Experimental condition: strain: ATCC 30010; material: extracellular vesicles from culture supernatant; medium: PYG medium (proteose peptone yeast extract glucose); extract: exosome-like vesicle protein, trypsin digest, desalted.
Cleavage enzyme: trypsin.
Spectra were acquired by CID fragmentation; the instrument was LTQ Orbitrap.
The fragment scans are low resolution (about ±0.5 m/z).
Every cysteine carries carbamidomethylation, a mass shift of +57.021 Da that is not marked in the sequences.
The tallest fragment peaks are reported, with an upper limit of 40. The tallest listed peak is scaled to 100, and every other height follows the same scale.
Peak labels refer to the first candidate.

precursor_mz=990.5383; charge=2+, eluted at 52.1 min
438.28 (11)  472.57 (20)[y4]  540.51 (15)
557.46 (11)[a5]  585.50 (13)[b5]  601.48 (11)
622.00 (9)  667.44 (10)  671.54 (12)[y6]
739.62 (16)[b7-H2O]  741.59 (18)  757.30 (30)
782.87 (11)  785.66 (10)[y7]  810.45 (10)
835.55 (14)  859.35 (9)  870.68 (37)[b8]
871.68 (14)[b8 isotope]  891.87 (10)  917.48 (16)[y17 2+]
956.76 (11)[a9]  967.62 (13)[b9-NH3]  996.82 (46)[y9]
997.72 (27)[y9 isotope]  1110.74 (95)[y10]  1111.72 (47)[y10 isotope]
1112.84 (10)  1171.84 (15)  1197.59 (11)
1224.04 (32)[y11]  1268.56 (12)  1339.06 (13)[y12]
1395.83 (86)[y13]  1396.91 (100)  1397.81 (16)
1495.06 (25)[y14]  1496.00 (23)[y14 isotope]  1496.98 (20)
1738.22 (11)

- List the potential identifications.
  FPQLVGDINPNNAQILAR, probability 99%